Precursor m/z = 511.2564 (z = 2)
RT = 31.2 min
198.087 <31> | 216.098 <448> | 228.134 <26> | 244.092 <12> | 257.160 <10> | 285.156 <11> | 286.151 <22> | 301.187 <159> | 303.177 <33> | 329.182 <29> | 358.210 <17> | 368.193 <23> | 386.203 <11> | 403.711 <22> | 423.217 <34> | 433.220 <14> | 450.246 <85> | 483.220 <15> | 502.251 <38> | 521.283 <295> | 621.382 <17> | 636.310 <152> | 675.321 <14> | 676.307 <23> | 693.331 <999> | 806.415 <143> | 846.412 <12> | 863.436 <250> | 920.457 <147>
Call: TGGLGDAFQR 99%
Modifications: none
Molecular formula: C43H68N14O15
Calculated monoisotopic mass: 1020.4989 Da
Precursor error: -0.6 ppm
Explained intensity: 99%
Backbone bonds with an ion: 8 of 9
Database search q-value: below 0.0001
From protein: ATPase inhibitor, mitochondrial (CTHT_0054400, G0SBQ4)
Organism: Chaetomium thermophilum
Order not shown by the fragments: Q9-R10
What each peak is: [(303.177, "y2"), (450.246, "y3"), (521.283, "y4"), (636.310, "y5"), (693.331, "y6"), (806.415, "y7"), (403.711, "y7++"), (863.436, "y8"), (920.457, "y9"), (216.098, "b3"), (329.182, "b4"), (386.203, "b5"), (286.151, "y2-NH3"), (433.220, "y3-NH3"), (675.321, "y6-H2O"), (676.307, "y6-NH3"), (846.412, "y8-NH3"), (423.217, "y8-H2O++"), (198.087, "b3-H2O"), (368.193, "b5-H2O"), (483.220, "b6-H2O"), (301.187, "a4"), (358.210, "a5"), (502.251, "p-H2O++"), (228.134, "internal-GGL"), (244.092, "internal-GDA"), (285.156, "internal-GGLG")]

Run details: In terms of species, the sample is from Thermochaetoides thermophila. Sample details: material: purified mitochondrial complex I. The proteins were cleaved with trypsin. Instrument = Orbitrap Fusion Lumos; fragmentation = HCD.